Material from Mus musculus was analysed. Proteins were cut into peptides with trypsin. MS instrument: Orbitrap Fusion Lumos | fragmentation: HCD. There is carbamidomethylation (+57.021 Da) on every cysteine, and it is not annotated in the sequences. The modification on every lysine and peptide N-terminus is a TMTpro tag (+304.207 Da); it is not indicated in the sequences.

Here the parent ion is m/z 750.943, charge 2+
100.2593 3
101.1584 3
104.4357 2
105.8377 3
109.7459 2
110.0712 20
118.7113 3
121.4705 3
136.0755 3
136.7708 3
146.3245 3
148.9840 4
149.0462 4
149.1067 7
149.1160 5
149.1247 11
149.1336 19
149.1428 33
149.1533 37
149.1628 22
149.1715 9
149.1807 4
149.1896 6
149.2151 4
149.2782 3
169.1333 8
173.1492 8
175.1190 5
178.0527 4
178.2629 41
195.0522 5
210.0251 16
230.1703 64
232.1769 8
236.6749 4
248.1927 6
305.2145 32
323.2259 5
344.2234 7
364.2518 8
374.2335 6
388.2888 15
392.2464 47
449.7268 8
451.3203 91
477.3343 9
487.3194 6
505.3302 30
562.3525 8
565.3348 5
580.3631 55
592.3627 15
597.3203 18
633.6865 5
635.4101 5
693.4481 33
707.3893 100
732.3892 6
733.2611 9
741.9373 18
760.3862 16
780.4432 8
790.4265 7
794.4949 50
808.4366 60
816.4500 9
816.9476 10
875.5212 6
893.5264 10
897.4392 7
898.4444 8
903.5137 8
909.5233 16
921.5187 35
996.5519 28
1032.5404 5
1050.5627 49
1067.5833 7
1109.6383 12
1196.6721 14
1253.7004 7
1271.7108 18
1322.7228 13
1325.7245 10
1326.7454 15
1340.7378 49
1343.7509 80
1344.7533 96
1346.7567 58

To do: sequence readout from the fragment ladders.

A neutral mass of 1499.871 Da follows from the precursor at m/z 750.943 with charge 2+.

y ions, from the C-terminus, starting at water plus a proton (19.018):
y1 451.3203: +432.3025 = K(+304.21)
y2 580.3631: +129.0428 = E
y3 693.4481: +113.0850 = L/I
y4 794.4949: +101.0468 = T
y5 909.5233: +115.0284 = D
y6 996.5519: +87.0286 = S
y7 1109.6383: +113.0864 = L/I
From the final y ion to the whole peptide (MH+): 391.24 = S with the terminal +304.21

b ions in order from the N-terminus, measured from a proton (1.007):
b1 392.2464: +391.2391 = S with the terminal +304.21
b2 505.3302: +113.0838 = L/I
b3 592.3627: +87.0325 = S
b4 707.3893: +115.0266 = D
b5 808.4366: +101.0473 = T
b6 921.5187: +113.0821 = L/I
b7 1050.5627: +129.0440 = E
MH+ - H2O - last b ion: 432.31 = K(+304.21)

The peptide assignment is SLSDTIEK, for which the calculated mass is 1499.869 Da. Caveat: nothing in these steps tells L from I.

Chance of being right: 95%
Marked peaks: intact tag at 305.2145; a1 at 364.2518; b1 at 392.2464; y1 at 451.3203; a2 at 477.3343; b2-H2O at 487.3194; b2 at 505.3302; y2-H2O at 562.3525; y2 at 580.3631; b3 at 592.3627; y3 at 693.4481; b4 at 707.3893; precursor-H2O^2 at 741.9373; a5 at 780.4432; b5-H2O at 790.4265; y4 at 794.4949; b5 at 808.4366; a6 at 893.5264; b6-H2O at 903.5137; y5 at 909.5233; b6 at 921.5187; y6 at 996.5519; b7 at 1050.5627; y7 at 1109.6383